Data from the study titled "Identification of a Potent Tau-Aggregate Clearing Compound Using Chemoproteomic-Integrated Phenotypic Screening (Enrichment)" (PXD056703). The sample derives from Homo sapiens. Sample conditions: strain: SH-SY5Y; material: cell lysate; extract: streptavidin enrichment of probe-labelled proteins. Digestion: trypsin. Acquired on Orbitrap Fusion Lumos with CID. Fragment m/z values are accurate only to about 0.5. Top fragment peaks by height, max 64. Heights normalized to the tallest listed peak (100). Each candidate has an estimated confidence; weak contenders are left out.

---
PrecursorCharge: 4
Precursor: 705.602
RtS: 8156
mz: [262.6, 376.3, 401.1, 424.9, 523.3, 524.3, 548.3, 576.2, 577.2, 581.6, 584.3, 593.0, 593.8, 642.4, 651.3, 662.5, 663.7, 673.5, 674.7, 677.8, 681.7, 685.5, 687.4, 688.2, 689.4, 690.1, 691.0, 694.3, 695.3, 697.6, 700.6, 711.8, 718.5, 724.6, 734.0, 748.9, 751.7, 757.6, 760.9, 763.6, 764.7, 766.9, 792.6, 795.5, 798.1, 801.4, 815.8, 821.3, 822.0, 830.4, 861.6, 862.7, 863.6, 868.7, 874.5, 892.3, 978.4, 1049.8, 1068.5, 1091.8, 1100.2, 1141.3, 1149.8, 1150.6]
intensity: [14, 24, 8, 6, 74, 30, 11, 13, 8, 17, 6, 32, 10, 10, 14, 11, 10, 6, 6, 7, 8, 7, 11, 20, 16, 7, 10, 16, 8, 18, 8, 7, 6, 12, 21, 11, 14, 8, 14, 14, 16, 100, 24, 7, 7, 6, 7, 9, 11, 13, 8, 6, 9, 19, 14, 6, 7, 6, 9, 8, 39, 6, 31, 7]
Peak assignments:
  376.3 y1 +K[+229.1629]
  523.3 y2 +F
  593.0 y7(2+)
  821.3 y11(2+)
  748.9 y16(3+)
  576.2 b5
  760.9 b13(2+)
  718.5 y4-H2O
  581.6 y12(3+) or b10-H2O(2+)
  524.3 y2 13C
Suggested sequence: SLDLFNC[+57.0215]EVTNLNDYRENVFK[+229.1629], probability 0.99
Formula: C121[13C]4H192N31[15N]O40S; Theoretical neutral mass: 2818.3799 Da; Share of listed intensity explained: 25%; Cleavages seen: 6 of 20; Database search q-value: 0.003; Precursor neutral mass: 2818.379 Da; Order taken from the database: S1-F5, N6-T10, N11-N13, Y15-V19